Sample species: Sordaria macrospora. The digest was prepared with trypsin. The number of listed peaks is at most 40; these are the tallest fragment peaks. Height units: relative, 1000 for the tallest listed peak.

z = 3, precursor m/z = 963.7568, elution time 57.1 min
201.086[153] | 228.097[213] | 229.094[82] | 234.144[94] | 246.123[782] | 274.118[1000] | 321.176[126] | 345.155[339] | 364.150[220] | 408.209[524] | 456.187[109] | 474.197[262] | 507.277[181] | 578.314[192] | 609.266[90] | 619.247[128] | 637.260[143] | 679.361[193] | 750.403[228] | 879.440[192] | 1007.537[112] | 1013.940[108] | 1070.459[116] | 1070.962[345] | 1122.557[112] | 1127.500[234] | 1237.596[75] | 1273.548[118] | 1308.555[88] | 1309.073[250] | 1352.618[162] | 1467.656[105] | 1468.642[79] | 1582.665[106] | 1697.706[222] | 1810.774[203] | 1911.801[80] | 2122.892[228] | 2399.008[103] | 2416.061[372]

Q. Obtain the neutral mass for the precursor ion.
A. Using (m/z − 1.00728) × 3, the mass is 2888.249 Da.

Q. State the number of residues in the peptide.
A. A total of 26 residues.

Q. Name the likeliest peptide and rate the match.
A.
- SWAEYINNTIDDDDDDKEATAVSSSK: 99%

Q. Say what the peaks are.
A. 201.086 [internal AE], 229.094 [internal NN], 234.144 [y2], 246.123 [a2], 274.118 [b2], 321.176 [y3], 345.155 [b3], 364.150 [internal AEY], 408.209 [y4], 456.187 [b4-18], 474.197 [b4], 507.277 [y5], 578.314 [y6], 609.266 [a5], 619.247 [b5-18], 637.260 [b5], 679.361 [y7], 750.403 [y8], 879.440 [y9], 1007.537 [y10], 1070.459 [y20^2], 1122.557 [y11], 1237.596 [y12], 1352.618 [y13], 1582.665 [y15], 1697.706 [y16], 1810.774 [y17], 2122.892 [y20-17], 2416.061 [y22]

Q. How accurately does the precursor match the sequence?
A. By calculation the m/z is 963.7563, which means an error of +0.5 ppm.